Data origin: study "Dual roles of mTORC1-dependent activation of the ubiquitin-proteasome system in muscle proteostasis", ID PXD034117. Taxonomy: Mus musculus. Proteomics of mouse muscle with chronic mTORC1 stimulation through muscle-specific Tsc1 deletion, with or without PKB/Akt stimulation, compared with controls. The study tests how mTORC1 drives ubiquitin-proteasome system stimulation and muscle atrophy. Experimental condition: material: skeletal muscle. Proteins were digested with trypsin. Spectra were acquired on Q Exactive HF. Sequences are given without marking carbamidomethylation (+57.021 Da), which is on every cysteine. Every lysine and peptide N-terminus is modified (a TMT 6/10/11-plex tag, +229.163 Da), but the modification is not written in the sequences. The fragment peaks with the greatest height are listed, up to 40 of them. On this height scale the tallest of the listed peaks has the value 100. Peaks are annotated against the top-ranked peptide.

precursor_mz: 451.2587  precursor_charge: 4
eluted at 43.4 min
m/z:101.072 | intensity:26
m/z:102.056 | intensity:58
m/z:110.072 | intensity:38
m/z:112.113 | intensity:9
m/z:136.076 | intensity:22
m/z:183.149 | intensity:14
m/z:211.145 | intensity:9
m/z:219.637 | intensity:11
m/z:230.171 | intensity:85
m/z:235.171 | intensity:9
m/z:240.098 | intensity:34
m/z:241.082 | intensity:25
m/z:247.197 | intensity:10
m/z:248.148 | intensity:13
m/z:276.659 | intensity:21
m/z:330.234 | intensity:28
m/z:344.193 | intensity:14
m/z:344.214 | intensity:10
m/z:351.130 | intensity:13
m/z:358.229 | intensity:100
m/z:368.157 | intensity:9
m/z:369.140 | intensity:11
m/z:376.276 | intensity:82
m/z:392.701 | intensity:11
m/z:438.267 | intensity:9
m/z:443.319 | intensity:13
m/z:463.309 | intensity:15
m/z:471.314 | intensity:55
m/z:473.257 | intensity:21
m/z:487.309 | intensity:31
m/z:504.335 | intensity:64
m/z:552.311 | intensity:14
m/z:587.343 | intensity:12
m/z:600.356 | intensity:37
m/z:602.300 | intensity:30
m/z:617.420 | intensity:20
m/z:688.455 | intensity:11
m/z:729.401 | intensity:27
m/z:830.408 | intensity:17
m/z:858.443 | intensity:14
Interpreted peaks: y1 376.276 | y2 504.335 | y3 617.420 | y4 688.455 | b1 358.229 | b2 471.314 | b3 600.356 | b4 729.401 | b5 858.443 | y2-17 487.309 | a1 330.234 | a2 443.319 | imm Q 101.072 | imm E 102.056 | cleaved tag 230.171
Likeliest peptide: QLEEEQQALQK
Reliability: 0.99
Other contenders: none
Modified residues: only the fixed ones | Elemental formula: C72[13C]8H134N18[15N]2O26 | Precursor error: +3.9 ppm | Share of listed intensity explained: 62% | Bond coverage: 9 of 10 | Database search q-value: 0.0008 | From protein: Tropomyosin beta chain (Tpm2, P58774) | Protein positions: 38-48 | Stretches of unproven order: none